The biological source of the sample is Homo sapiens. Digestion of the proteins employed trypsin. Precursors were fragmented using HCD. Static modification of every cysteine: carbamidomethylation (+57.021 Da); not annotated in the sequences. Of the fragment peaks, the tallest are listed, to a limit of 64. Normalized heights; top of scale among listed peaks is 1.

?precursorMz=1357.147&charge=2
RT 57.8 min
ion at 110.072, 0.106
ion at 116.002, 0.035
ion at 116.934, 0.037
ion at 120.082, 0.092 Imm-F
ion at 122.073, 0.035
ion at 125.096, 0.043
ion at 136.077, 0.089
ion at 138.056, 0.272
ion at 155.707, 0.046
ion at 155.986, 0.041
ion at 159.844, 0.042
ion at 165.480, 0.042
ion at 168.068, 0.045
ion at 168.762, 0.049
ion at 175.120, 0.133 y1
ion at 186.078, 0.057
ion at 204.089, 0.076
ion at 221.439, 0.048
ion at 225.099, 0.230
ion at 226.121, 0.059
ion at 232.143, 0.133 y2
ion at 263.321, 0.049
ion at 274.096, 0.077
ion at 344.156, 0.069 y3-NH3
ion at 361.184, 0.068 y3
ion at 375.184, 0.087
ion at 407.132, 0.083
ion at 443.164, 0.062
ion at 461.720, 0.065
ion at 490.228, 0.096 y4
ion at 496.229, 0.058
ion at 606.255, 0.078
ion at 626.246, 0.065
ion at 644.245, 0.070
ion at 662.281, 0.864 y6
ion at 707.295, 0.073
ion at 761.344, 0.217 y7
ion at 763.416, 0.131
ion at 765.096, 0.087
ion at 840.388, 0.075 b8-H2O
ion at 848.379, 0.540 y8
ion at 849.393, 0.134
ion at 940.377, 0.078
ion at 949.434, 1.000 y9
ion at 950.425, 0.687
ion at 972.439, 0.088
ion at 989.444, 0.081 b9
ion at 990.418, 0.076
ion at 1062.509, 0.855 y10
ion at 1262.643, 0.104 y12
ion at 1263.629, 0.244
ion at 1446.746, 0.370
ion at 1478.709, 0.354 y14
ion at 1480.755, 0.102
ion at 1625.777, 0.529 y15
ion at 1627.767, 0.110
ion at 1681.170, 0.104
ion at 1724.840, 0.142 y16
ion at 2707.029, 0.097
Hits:
* ITNN[+0.9840]QTGQMVFSETVITSVGDEEGR, long shot
* ITN[+0.9840]NQTGQMVFSETVITSVGDEEGR, long shot
* ITNNQ[+0.9840]TGQMVFSETVITSVGDEEGR, long shot
* ITNNQTGQ[+0.9840]MVFSETVITSVGDEEGR, long shot
Protein: Dickkopf-related protein 3 (DKK3, Q9UBP4)
Location: 118-142
Taxon: Homo sapiens
Precursor neutral mass: 2712.279 Da